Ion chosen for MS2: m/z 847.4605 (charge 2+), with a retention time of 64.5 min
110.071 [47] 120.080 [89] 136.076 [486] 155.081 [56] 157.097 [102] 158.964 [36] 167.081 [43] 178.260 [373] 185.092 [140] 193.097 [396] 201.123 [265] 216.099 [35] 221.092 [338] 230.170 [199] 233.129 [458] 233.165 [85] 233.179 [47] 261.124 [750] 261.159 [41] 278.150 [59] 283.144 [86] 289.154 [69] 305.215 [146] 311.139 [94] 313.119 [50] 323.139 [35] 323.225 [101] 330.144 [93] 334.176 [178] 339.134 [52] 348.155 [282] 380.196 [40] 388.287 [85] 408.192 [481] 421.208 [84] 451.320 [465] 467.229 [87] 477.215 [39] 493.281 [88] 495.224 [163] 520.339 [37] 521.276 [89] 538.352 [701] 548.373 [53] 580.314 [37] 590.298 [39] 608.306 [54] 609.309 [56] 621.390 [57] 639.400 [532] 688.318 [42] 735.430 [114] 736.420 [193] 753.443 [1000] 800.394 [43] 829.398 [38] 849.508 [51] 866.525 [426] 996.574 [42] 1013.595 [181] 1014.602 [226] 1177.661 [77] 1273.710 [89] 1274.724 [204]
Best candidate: GYISPYFINTSK[TMTpro], probability 99%
Mods: a TMTpro tag on K12
Chemical formula: C74[13C]7H121N15[15N]2O22
Calculated monoisotopic mass: 1692.9048 Da
Error: +1.0 ppm
Backbone bonds with an ion: 9 of 11
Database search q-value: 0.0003
Precursor neutral mass: 1692.906 Da
Residues whose order the peaks leave open: G1-Y2, P5-Y6
Explained peaks: 451.320 is y(1); 538.352 is y(2); 639.400 is y(3); 753.443 is y(4); 866.525 is y(5); 1013.595 is y(6); 1273.710 is y(8); 221.092 is b(2); 334.176 is b(3); 421.208 is b(4); 520.339 is y(2)-H2O; 621.390 is y(3)-H2O; 735.430 is y(4)-H2O; 736.420 is y(4)-NH3; 849.508 is y(5)-NH3; 996.574 is y(6)-NH3; 580.314 is y(7)-NH3²⁺; 193.097 is a(2); 157.097 is internal SP-CO; 167.081 is internal SP-H2O; 185.092 is internal SP; 201.123 is internal IS; 216.099 is internal NT; 233.129 is internal PY-CO; 233.165 is internal FI-CO; 261.124 is internal PY; 261.159 is internal FI; 283.144 is internal YF-CO; 311.139 is internal YF; 330.144 is internal SPY-H2O; 348.155 is internal SPY; 408.192 is internal PYF; 495.224 is internal SPYF; 521.276 is internal PYFI; 120.080 is immonium F; 136.076 is immonium Y; 305.215 is tag ion; 1014.602 is y(6) M+1

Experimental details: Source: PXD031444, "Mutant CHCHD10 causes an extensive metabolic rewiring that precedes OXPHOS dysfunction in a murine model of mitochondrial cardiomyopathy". Biological source: Mus musculus. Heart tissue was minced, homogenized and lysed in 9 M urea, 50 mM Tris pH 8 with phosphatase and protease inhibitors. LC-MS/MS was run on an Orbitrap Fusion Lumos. Recorded for this sample: material: heart. The protein sample was treated with trypsin for digestion. The mass spectrometer used was Orbitrap Fusion Lumos, with HCD as the fragmentation method.